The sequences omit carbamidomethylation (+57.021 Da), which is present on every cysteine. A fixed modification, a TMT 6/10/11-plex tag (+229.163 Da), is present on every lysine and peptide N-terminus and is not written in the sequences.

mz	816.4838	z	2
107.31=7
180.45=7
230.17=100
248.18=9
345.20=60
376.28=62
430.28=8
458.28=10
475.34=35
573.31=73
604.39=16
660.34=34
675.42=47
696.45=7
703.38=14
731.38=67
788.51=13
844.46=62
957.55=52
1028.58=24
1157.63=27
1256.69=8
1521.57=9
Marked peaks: {"y1": 376.28, "y2": 475.34, "y3": 604.39, "y4": 675.42, "y5": 788.51, "b1": 345.20, "b2": 458.28, "b3": 573.31, "b4": 660.34, "b5": 731.38, "b6": 844.46, "b7": 957.55, "b8": 1028.58, "b9": 1157.63, "b10": 1256.69, "a2": 430.28, "a5": 703.38, "tag ion": 230.17}
Proposed sequence: DLDSALLAEVK - firm, 99%
Modifications: only the fixed ones; Explained intensity: 95%; Backbone bonds with an ion: 10 of 10; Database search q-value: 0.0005; Taxon: Homo sapiens; Residues the ladder does not order: none

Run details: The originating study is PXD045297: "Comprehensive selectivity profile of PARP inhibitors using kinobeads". Species sampled: Homo sapiens. Recorded for this sample: material: lysate mix of HEK293, K-562, HepG2 cells and placenta; method: kinobeads pull-down, TMT labelled. Digestion was done with trypsin.